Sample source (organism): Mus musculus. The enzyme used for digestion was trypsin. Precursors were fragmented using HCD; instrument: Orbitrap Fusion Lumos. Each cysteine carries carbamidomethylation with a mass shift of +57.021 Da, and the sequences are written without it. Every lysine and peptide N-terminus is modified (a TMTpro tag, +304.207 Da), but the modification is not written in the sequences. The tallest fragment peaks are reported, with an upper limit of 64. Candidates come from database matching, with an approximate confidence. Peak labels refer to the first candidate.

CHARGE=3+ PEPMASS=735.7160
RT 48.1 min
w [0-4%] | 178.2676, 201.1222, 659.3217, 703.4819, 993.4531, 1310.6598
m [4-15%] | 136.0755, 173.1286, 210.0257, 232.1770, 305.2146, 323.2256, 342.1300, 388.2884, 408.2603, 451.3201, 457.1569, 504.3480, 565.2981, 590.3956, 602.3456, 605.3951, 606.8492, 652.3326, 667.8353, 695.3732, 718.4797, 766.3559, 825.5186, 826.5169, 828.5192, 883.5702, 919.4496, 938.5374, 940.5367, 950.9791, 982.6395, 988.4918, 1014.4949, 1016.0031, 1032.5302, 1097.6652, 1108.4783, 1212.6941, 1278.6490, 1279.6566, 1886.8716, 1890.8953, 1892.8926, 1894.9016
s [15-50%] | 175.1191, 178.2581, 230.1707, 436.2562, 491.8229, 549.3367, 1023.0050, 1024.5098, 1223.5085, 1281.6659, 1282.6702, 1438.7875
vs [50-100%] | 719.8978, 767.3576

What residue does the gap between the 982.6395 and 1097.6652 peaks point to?
Here the gap is 115.0257, a match for aspartate (D) with its residue mass of 115.0269.

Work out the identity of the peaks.
  719.8978 y9 2+
  767.3576 b4
  491.8229 y5 2+
  1438.7875 y9
  175.1191 y1
  549.3367 y6 2+
  1223.5085 b8
  436.2562 b1
  305.2146 tag ion
  457.1569 internal DPED
  982.6395 y5
  565.2981 b2
  1097.6652 y6
  883.5702 y4
  1108.4783 b7
  606.8492 y7 2+
  342.1300 internal DPE
  1212.6941 y7
  136.0755 immonium Y
  590.3956 y2-NH3
  652.3326 b3
  408.2603 a1
  993.4531 b6
  703.4819 y3-NH3

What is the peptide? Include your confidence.
MESDPEDDVYLKR 0.99

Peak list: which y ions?
y1, y4, y5, y6, y7 and y9.

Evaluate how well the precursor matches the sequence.
Compared with the calculated m/z (735.7166), the error amounts to -0.8 ppm.